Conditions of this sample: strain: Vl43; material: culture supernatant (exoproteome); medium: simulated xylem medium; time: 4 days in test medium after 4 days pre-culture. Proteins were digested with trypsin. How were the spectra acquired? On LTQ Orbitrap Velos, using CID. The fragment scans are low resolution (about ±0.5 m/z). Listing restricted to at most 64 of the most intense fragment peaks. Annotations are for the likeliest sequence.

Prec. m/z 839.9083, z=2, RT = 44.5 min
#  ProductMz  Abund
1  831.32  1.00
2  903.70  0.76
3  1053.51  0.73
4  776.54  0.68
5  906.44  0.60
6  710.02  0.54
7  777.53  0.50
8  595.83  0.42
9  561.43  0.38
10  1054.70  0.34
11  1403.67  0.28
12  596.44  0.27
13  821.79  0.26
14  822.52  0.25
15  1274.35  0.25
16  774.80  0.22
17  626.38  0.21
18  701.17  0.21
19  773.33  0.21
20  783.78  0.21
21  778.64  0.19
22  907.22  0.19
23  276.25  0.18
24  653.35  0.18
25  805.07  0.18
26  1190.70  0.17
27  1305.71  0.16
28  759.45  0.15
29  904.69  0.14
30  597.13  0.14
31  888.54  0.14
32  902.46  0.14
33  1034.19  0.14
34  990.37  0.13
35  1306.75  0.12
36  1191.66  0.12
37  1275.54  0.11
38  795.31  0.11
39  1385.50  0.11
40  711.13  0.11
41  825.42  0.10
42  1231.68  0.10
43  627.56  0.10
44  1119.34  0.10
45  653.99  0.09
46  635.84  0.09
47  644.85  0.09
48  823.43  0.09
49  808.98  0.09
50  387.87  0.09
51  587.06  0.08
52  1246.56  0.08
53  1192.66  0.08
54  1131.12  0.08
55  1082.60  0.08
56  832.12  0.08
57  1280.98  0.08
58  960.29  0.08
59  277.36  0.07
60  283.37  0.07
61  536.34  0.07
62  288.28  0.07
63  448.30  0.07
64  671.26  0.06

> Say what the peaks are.
- 276.25: y(2)
- 561.43: y(5)
- 595.83: y(10)++
- 626.38: b(5)
- 627.56: b(5) isotope
- 653.35: y(11)++
- 710.02: y(12)++
- 759.45: y(7)-H2O
- 773.33: b(6)
- 831.32: prec-H2O++
- 902.46: b(7)
- 906.44: y(8)
- 1053.51: y(9)
- 1054.70: y(9) isotope
- 1190.70: y(10)
- 1191.66: y(10) isotope
- 1305.71: y(11)
- 1306.75: y(11) isotope
- 1403.67: b(12)

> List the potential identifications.
LFLDHFESEGVETR (99%)

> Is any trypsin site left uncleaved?
No, none.

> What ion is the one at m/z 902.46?
m/z: 902.46 | Ion: b(7) | Description: the first 7 residues (LFLDHFE), charge 1+

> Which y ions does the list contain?
y2, y5, y8, y9, y10, y11 and y12.